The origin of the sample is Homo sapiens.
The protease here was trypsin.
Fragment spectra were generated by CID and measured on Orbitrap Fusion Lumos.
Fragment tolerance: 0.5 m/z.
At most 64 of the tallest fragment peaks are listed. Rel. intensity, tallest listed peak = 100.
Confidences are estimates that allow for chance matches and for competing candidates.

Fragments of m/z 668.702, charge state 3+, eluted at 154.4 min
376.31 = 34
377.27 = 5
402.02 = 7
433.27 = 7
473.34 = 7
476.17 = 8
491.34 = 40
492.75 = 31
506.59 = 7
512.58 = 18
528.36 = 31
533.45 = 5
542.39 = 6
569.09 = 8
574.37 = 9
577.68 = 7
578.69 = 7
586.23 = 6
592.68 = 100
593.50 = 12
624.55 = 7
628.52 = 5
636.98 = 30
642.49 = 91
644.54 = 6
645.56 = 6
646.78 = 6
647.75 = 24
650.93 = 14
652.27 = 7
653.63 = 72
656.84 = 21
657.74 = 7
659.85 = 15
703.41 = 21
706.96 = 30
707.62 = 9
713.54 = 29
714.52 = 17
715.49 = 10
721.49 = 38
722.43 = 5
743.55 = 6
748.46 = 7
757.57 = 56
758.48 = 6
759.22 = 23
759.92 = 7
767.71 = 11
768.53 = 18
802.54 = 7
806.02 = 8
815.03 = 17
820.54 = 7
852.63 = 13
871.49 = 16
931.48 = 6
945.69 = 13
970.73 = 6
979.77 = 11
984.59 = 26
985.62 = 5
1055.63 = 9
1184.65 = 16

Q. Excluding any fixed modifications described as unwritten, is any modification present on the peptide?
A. Yes, it is modified: a TMT 6/10/11-plex tag on the N-terminus and a TMT 6/10/11-plex tag on K14.

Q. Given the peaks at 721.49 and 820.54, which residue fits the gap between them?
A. They sit 99.05 apart, and that matches valine (V) (residue mass 99.07).

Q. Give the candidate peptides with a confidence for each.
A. [+229.1629]-INEGDLIAEVETDK[+229.1629] (confidence 0.99)

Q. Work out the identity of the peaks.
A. y1 at 376.31 | y1 iso1 at 377.27 | y2-18 at 473.34 | y2 at 491.34 | b7^2 at 492.75 | b8^2 at 528.36 | y3-18 at 574.37 | b3 at 586.23 | b9^2 at 592.68 | b10^2 at 642.49 | y4-18 at 703.41 | b11^2 at 706.96 | y4 at 721.49 | y4 iso1 at 722.43 | b12-18^2 at 748.46 | b12^2 at 757.57 | y5-18 at 802.54 | b13-18^2 at 806.02 | b13^2 at 815.03 | y5 at 820.54 | b6 at 871.49 | y6-18 at 931.48 | b7 at 984.59 | b7 iso1 at 985.62 | b8 at 1055.63 | b9 at 1184.65

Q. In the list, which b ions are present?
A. b3, b6, b7, b8, b9, b10, b11, b12 and b13.

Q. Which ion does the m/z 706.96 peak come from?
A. mz=706.96; ion=b11^2; description=the first 11 residues (INEGDLIAEVE), charge 2+